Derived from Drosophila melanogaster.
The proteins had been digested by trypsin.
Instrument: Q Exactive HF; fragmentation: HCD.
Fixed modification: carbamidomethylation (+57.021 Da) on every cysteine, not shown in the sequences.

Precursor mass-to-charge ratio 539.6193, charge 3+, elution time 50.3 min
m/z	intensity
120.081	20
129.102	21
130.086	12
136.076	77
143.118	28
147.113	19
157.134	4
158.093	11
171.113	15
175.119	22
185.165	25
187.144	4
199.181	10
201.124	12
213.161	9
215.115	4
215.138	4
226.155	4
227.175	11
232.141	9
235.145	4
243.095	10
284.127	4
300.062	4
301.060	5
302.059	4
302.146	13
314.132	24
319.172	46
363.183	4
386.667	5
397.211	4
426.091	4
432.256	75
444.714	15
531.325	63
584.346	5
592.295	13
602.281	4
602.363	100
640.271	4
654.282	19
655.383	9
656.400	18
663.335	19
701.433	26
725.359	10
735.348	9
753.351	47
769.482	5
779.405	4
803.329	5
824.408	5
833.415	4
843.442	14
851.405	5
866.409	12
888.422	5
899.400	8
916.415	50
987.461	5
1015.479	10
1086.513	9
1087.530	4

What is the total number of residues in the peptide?
15 residues long.

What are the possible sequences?
LSNHSDVYVAVISGR (confidence 99%)

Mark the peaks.
- 175.119: y1
- 232.141: y2
- 319.172: y3
- 432.256: y4
- 531.325: y5
- 602.363: y6
- 701.433: y7
- 201.124: b2
- 654.282: b6
- 753.351: b7
- 916.415: b8
- 1015.479: b9
- 1086.513: b10
- 158.093: y1-NH3
- 215.115: y2-NH3
- 302.146: y3-NH3
- 584.346: y6-H2O
- 735.348: b7-H2O
- 899.400: b8-NH3
- 725.359: a7
- 888.422: a8
- 143.118: int. VA-CO
- 171.113: int. VA
- 185.165: int. VI-CO
- 213.161: int. VI
- 136.076: imm Y